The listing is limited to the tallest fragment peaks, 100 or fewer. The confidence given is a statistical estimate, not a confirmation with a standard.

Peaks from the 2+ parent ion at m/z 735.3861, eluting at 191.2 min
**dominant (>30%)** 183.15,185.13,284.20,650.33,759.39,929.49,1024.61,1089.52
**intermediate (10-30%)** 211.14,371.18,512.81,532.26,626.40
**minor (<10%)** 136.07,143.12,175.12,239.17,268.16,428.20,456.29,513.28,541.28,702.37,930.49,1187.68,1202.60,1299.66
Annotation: 143.12 -> a2; 175.12 -> y1; 183.15 -> int LP-CO; 211.14 -> int LP; 268.16 -> b3; 371.18 -> int PIC[+57.0215]; 428.20 -> int PIC[+57.0215]G; 513.28 -> a5; 532.26 -> y4; 541.28 -> b5; 650.33 -> y12++; 702.37 -> y6; 759.39 -> y7; 929.49 -> y9; 1089.52 -> y10; 1202.60 -> y11; 1299.66 -> y12
Candidate peptides: {"GLPIC[+57.0215]GIGGIGNWR": 0.99}
Modifications: carbamidomethylation on C5 | Monoisotopic mass: 1468.7609 Da | Cleavages seen: 8 of 13 | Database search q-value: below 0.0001 | Protein's organism: Pseudomonas putida | Observed mass: 1468.758 Da | Residues the ladder does not order: G1-L2, G6-I7, G9-I10, G11-W13
Likely interfering peptide: LAVYPSTLGLPALR (2+, m/z 735.94): 185.13 -> b2; 284.20 -> b3; 456.29 -> y4; 626.40 -> y6; 1024.61 -> y10

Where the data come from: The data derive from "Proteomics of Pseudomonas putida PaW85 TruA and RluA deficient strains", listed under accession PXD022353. The origin of the sample is Pseudomonas putida KT2440. The sample: strain: PaW85 (KT2440 isogenic); material: whole cells; genotype: rluA deletion; medium: M9 glucose + casamino acids; time: mid-log phase. Proteins were digested with trypsin. Data were collected on LTQ Orbitrap XL.